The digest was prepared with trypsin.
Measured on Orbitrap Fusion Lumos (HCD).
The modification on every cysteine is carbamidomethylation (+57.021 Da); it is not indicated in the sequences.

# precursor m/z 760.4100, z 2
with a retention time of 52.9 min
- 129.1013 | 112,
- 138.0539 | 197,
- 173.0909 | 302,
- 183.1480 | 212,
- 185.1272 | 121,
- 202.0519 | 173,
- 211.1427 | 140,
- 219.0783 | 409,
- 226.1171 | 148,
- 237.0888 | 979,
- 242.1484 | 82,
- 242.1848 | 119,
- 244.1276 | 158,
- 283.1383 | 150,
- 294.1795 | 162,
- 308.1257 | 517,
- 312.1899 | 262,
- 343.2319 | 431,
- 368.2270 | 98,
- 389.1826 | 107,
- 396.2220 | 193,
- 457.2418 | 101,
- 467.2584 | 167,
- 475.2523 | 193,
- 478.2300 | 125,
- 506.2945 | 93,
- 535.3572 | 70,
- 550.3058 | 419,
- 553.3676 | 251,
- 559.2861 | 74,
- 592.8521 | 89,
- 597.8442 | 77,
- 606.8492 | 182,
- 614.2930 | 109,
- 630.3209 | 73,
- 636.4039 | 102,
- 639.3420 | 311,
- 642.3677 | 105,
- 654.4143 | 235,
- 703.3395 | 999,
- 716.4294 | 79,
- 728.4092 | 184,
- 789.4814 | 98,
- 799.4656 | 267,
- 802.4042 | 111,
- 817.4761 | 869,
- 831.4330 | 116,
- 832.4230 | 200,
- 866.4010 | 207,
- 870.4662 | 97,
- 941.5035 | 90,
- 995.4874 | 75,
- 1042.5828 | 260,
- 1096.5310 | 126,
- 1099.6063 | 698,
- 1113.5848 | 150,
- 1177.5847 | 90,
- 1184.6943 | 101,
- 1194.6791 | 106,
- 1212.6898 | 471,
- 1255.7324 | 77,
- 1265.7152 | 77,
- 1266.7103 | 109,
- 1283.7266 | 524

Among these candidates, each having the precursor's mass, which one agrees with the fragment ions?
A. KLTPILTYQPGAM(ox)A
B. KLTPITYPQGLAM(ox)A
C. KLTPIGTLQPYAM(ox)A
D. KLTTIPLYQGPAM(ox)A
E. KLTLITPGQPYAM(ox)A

B, namely KLTPITYPQGLAM(ox)A. Matched b and y ions per candidate: 10 for A, 18 for B, 10 for C, 11 for D and 9 for E.

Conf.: almost certain
Peak annotations: 173.0909 = y2-CH4SO+; 183.1480 = PI-CO internal; 185.1272 = LA internal; 211.1427 = PI internal; 219.0783 = y2-H2O+; 226.1171 = PQ internal; 237.0888 = y2+; 242.1484 = GLA internal; 242.1848 = b2+; 244.1276 = y3-CH4SO+; 283.1383 = PQG internal; 294.1795 = LTP-H2O internal; 308.1257 = y3+; 312.1899 = LTP internal; 343.2319 = b3+; 389.1826 = YPQ internal; 396.2220 = PQGL internal; 467.2584 = PQGLA internal; 475.2523 = PITY internal; 478.2300 = y5+; 535.3572 = b5-H2O+; 550.3058 = b10++; 553.3676 = b5+; 597.8442 = b11-H2O++; 606.8492 = b11++; 614.2930 = PQGLAM(ox) internal; 636.4039 = b6-H2O+; 639.3420 = y7-CH4SO+; 642.3677 = b12++; 654.4143 = b6+; 703.3395 = y7+; 728.4092 = p-CH4SO++; 789.4814 = a7+; 799.4656 = b7-H2O+; 802.4042 = y8-CH4SO+; 817.4761 = b7+; 866.4010 = y8+; 1042.5828 = b9+; 1099.6063 = b10+; 1113.5848 = y11-CH4SO+; 1177.5847 = y11+; 1184.6943 = a11+; 1194.6791 = b11-H2O+; 1212.6898 = b11+; 1255.7324 = a12+; 1265.7152 = b12-H2O+; 1266.7103 = b12-NH3+; 1283.7266 = b12+